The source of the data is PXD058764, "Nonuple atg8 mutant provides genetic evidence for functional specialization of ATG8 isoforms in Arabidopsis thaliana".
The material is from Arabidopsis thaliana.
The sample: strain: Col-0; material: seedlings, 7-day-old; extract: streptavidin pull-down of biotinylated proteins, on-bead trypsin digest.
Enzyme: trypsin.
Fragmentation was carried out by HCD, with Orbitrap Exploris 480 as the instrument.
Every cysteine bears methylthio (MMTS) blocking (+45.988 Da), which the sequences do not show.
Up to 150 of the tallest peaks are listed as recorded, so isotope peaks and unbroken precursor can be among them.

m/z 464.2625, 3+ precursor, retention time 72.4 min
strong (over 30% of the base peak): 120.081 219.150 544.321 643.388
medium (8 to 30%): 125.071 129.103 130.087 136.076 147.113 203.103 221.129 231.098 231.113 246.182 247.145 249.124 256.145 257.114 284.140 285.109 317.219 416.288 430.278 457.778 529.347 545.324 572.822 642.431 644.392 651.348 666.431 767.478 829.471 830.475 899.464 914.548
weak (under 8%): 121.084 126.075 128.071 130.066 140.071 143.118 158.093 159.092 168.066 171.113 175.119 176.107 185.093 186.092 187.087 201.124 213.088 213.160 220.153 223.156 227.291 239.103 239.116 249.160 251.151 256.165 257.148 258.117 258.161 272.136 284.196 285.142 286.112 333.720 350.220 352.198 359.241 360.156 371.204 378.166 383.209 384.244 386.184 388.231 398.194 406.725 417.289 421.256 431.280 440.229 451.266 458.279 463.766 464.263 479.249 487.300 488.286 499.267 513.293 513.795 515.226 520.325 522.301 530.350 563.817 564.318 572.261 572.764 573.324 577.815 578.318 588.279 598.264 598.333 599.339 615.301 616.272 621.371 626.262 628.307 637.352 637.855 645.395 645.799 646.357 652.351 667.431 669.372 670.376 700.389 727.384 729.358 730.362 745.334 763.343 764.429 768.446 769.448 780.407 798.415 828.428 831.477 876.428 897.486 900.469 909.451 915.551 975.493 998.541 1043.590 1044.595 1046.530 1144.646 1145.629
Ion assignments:
ion	m/z
Imm-F	120.08
Imm-F+i	121.08
y1-H2O	129.10
y1-NH3	130.09
y1	147.11
a2	219.15
a2+i	220.15
y2	246.18
b2	247.15
int. IVA	284.20
y3	317.22
y6^2	333.72
int. HIV	350.22
int. THI	352.20
int. FTE-H2O	360.16
int. FTE	378.17
y7^2	384.24
int. FTH	386.18
y4	416.29
y4+i	417.29
int. HIVA	421.26
int. THIV	451.27
y8^2	457.78
y8^2+i	458.28
p^3	464.26
b8-H2O^2	479.25
int. FTHI	499.27
y9-H2O^2	513.29
y9-H2O^2+i	513.80
int. EFTH	515.23
y9^2	522.30
y10-H2O^2	563.82
y10-H2O^2+i	564.32
y10^2	572.82
y10^2+i	573.32
y11-H2O^2	637.35
y11-H2O^2+i	637.86
y11^2	646.36
y6	666.43
y6+i	667.43
y7	767.48
y8	914.55
y8+i	915.55
b8	975.49
y9	1043.59
y9+i	1044.60
y10	1144.65
Ranking:
  VFTEFTHIVAVK (firm)
Formula: C67H103N15O17
Precursor error: +0.0 ppm
Intensity explained: 42%
Cleavages seen: 10 of 11
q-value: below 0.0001
Observed mass: 1389.766 Da
Order taken from the database: H7-I8